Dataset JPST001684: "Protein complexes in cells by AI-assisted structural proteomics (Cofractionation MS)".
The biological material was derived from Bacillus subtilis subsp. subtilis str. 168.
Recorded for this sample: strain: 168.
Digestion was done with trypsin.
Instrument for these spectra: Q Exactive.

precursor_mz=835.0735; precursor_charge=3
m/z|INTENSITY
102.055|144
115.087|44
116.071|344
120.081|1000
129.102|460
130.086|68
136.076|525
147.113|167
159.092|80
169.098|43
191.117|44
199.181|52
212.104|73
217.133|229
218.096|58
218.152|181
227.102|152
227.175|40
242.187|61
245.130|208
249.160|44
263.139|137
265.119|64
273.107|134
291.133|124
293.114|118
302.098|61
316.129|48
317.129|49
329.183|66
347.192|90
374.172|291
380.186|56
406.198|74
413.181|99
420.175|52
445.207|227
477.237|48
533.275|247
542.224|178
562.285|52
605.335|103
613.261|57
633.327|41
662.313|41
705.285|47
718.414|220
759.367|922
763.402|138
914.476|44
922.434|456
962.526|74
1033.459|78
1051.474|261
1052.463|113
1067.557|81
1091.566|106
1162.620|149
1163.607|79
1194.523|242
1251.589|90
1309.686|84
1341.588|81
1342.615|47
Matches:
  LKYELAPFEAFE[+14.0157]EYPEWEAK 90%
PTMs: methylation on E12; Chemical formula: C121H167N23O35; Precursor mass error: -0.3 ppm; Intensity explained: 83%; Backbone bonds with an ion: 14 of 19; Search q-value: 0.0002; Taxon: Bacillus subtilis; Precursor neutral mass: 2502.199 Da; Stretches of unproven order: L1-K2, Y3-A6, P7-F8
Annotated peaks:
- F immonium, 120.081
- y6, 759.367
- Y immonium, 136.076
- y1-H2O, 129.102
- y7, 922.434
- internal-PFE, 374.172
- y8, 1051.474
- y4, 533.275
- y9, 1194.523
- internal-PF-CO, 217.133
- internal-APFE, 445.207
- b6, 718.414
- internal-PF, 245.130
- y2, 218.152
- internal-PEWE, 542.224
- y1, 147.113
- internal-PE, 227.102
- b10, 1162.620
- E immonium, 102.055
- internal-FE[+14.0157]-CO, 263.139
- internal-E[+14.0157]E, 273.107
- internal-FE[+14.0157], 291.133
- internal-YE, 293.114
- b9, 1091.566
- internal-PEW, 413.181
- y3, 347.192
- b11, 1309.686
- y10, 1341.588
- W immonium, 159.092
- y8-H2O, 1033.459
- b8, 962.526
- internal-YEL, 406.198
- y1-NH3, 130.086
- y3-H2O, 329.183
- internal-YE-CO, 265.119
- b2, 242.187
- internal-PEWEA, 613.261
- y6^2+, 380.186
- internal-FE[+14.0157]E, 420.175
- internal-YELA, 477.237
- internal-EW, 316.129
- internal-AP, 169.098
- y5, 662.313